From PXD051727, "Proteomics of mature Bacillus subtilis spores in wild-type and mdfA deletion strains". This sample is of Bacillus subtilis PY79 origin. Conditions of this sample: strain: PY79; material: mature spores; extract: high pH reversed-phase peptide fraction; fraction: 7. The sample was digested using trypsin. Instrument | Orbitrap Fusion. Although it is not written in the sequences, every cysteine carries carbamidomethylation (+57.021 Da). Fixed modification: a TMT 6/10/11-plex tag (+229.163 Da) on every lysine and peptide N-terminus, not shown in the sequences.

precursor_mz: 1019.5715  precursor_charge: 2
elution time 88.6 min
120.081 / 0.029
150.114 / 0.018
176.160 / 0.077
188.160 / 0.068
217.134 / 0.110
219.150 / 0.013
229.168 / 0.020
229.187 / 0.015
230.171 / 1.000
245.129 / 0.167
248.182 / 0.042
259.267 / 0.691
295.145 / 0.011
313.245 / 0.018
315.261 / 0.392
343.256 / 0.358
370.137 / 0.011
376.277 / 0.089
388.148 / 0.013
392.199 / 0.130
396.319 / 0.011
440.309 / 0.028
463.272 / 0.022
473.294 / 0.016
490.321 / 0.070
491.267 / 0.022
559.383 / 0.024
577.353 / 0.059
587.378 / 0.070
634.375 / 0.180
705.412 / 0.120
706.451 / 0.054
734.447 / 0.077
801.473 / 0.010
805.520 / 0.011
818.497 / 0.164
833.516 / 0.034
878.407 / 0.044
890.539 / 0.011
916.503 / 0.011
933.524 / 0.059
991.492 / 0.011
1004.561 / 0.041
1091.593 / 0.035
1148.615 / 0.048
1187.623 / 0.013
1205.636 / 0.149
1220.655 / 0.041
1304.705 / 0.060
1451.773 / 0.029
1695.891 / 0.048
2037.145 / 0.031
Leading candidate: IPFFVGGSADLAGSNK, firm
Modifications: only the fixed ones | Molecular formula: C88[13C]8H150N20[15N]2O26 | Monoisotopic mass: 2037.1301 Da | Mass error: -0.8 ppm | Order not shown by the fragments: none
What each peak is: 230.171 (tag ion) | 315.261 (a1) | 343.256 (b1) | 634.375 (y4) | 245.129 (internal PF) | 818.497 (y6) | 1205.636 (y11) | 392.199 (internal PFF) | 705.412 (y5) | 217.134 (internal PF-CO) | 376.277 (y1) | 734.447 (b4) | 587.378 (b3) | 490.321 (y2) | 1304.705 (y12) | 933.524 (y7) | 577.353 (y3) | 706.451 (a4) | 1148.615 (y10) | 1695.891 (y15) | 1220.655 (b10) | 1004.561 (y8) | 1091.593 (y9) | 833.516 (b5) | 120.081 (immonium F) | 1451.773 (y13) | 440.309 (b2) | 559.383 (a3) | 491.267 (internal PFFV) | 473.294 (y2-NH3) | 1187.623 (y11-H2O) | 890.539 (b6) | 295.145 (internal FF) | 805.520 (a5) | 916.503 (y7-NH3) | 801.473 (y6-NH3)